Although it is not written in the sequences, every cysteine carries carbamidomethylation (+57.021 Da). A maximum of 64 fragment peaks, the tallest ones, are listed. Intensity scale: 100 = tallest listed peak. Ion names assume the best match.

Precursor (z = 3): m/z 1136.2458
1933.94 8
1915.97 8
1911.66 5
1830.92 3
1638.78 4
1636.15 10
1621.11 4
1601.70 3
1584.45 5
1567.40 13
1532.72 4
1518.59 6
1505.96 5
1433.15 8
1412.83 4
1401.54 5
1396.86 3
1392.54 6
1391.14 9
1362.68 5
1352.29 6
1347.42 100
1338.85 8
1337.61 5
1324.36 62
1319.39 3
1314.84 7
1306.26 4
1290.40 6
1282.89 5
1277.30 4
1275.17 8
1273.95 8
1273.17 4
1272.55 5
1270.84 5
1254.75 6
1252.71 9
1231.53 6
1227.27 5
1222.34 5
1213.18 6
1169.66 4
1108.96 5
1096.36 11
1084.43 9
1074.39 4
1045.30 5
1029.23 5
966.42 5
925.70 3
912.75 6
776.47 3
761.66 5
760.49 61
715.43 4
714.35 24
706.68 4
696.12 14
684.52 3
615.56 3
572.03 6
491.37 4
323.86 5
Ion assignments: {"491.37": "y4", "760.49": "y7 +PAT", "1074.39": "y10 +QSV", "1045.30": "y20(2+)", "1347.42": "y26(2+)", "1396.86": "y27(2+) +V", "714.35": "b7", "1601.70": "b16", "1324.36": "b26(2+)", "1272.55": "y12-NH3", "715.43": "b7 iso1", "761.66": "y7 iso1"}
Proposed peptides: {"ATLTDLVPGTEYGIGISAIMNSQQSVPATMNAR": "60%"}
Observed mass: 3405.716 Da

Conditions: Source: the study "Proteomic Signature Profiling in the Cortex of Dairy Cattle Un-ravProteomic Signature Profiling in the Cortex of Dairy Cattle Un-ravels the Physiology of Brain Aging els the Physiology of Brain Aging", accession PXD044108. Sample from Bos taurus. Conditions of this sample: material: brain cortex; health: healthy; treatment: aged (16-24 years). Digestion of the proteins employed trypsin. Which instrument and fragmentation? LTQ Orbitrap and CID. Low-resolution MS/MS; allow 0.5 m/z on fragment masses.